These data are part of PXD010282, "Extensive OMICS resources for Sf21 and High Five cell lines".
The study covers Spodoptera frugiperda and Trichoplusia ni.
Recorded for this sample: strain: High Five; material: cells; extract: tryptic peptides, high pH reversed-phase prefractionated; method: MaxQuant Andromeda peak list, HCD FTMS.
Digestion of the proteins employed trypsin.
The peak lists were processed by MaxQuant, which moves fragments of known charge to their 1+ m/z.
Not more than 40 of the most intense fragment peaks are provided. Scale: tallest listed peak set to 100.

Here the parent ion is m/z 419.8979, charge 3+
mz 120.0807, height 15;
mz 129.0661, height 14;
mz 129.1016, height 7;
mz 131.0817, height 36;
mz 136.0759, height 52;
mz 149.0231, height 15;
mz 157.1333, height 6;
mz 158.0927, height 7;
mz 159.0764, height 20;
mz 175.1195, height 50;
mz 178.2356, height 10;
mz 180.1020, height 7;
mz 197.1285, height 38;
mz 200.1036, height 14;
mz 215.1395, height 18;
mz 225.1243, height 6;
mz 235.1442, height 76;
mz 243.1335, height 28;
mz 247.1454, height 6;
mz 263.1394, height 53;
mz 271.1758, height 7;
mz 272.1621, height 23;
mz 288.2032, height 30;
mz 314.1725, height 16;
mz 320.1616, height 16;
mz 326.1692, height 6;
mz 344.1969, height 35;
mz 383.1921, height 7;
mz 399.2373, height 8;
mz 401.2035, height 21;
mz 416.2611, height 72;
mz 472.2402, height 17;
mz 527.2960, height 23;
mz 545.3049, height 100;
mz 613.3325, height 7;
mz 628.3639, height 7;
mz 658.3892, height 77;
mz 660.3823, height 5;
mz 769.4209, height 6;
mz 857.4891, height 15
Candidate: SALEAQLEQLR (0.99)
Chemical formula: C53H92N16O19
Theoretical neutral mass: 1256.6725 Da
Precursor mass error: -0.5 ppm
Share of listed intensity explained: 61%
Precursor neutral mass: 1256.672 Da
Order not shown by the fragments: S1-A2
Fragment ions:
mz 120.0807, height 15, ion n/a;
mz 129.0661, height 14, ion n/a;
mz 129.1016, height 7, ion n/a;
mz 131.0817, height 36, ion a2;
mz 136.0759, height 52, ion n/a;
mz 149.0231, height 15, ion n/a;
mz 157.1333, height 6, ion n/a;
mz 158.0927, height 7, ion y1-NH3;
mz 159.0764, height 20, ion b2;
mz 175.1195, height 50, ion y1;
mz 178.2356, height 10, ion n/a;
mz 180.1020, height 7, ion n/a;
mz 197.1285, height 38, ion n/a;
mz 200.1036, height 14, ion int. AQ;
mz 215.1395, height 18, ion int. LE-CO;
mz 225.1243, height 6, ion int. LE-H2O;
mz 235.1442, height 76, ion n/a;
mz 243.1335, height 28, ion int. LE;
mz 247.1454, height 6, ion n/a;
mz 263.1394, height 53, ion n/a;
mz 271.1758, height 7, ion y2-NH3;
mz 272.1621, height 23, ion b3;
mz 288.2032, height 30, ion y2;
mz 314.1725, height 16, ion int. ALE;
mz 320.1616, height 16, ion n/a;
mz 326.1692, height 6, ion n/a;
mz 344.1969, height 35, ion n/a;
mz 383.1921, height 7, ion b4-H2O;
mz 399.2373, height 8, ion y3-NH3;
mz 401.2035, height 21, ion b4;
mz 416.2611, height 72, ion y3;
mz 472.2402, height 17, ion b5;
mz 527.2960, height 23, ion y4-H2O;
mz 545.3049, height 100, ion y4;
mz 613.3325, height 7, ion n/a;
mz 628.3639, height 7, ion n/a;
mz 658.3892, height 77, ion y5;
mz 660.3823, height 5, ion n/a;
mz 769.4209, height 6, ion y6-NH3;
mz 857.4891, height 15, ion y7